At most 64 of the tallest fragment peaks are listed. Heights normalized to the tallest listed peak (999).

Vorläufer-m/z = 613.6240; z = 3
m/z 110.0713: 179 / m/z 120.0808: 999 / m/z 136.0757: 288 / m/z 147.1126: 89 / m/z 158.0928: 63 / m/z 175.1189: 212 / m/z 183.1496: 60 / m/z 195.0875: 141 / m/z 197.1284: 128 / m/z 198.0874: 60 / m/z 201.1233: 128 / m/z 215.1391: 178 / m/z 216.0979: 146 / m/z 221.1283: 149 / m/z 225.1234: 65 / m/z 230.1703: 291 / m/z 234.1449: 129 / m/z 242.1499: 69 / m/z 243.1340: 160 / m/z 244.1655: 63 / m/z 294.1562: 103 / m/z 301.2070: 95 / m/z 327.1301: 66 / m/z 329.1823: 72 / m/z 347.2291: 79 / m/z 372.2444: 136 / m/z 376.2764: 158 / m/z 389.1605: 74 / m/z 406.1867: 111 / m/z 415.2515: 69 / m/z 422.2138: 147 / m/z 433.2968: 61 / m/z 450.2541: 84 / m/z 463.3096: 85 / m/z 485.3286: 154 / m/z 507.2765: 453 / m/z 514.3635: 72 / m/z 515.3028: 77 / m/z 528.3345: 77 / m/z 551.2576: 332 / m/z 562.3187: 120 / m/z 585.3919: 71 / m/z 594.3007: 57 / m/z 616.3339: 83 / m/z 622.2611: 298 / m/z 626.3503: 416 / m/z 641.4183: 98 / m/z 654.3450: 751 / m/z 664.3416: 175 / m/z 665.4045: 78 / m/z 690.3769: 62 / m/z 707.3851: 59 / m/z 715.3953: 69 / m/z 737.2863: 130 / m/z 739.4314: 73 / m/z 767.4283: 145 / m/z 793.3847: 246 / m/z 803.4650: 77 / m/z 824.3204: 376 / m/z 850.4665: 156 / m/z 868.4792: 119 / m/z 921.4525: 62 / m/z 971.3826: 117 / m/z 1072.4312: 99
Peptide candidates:
1) [TMT6plex]-GYGFITFSDSEC[Carbamidomethyl]AR | 99%
Elemental formula: C78[13C]4H120N19[15N]O26S
Theoretical neutral mass: 1837.8508 Da
Error: -0.3 ppm
Bonds covered: 10 of 13
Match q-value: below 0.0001
Protein's organism: Homo sapiens
Observed mass: 1837.850 Da
Fragment assignments: imm. F = 120.0808; imm. Y = 136.0757; y1-NH3 = 158.0928; y1 = 175.1189; internal IT-H2O = 197.1284; internal IT = 215.1391; intact tag = 230.1703; y3-NH3 = 389.1605; y3 = 406.1867; b2 = 450.2541; b3 = 507.2765; y5 = 622.2611; a4 = 626.3503; b4 = 654.3450; y6 = 737.2863; a5 = 739.4314; b5 = 767.4283; y7 = 824.3204; b6-H2O = 850.4665; b6 = 868.4792; y8 = 971.3826; y9 = 1072.4312

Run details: Sample origin: Homo sapiens. The study asks how N-glycosylation and ER quality control factors limit plasma membrane trafficking of PMP22 and its Charcot-Marie-Tooth disease variants. Myc-tagged wild type, glycosylation-deficient N41Q and unstable L16P PMP22 were expressed in HEK293 cells and co-immunoprecipitated with anti-myc beads; interacting proteins were quantified by TMT 6-plex against mock (untagged) controls. Sample details: strain: HEK293; material: cell lysate; treatment: anti-myc co-immunoprecipitation (PMP22 bait); extract: anti-myc immunoprecipitate; method: TMT 6-plex, MudPIT LC-MS/MS. Enzyme used for proteolysis: trypsin. Fragmentation by HCD.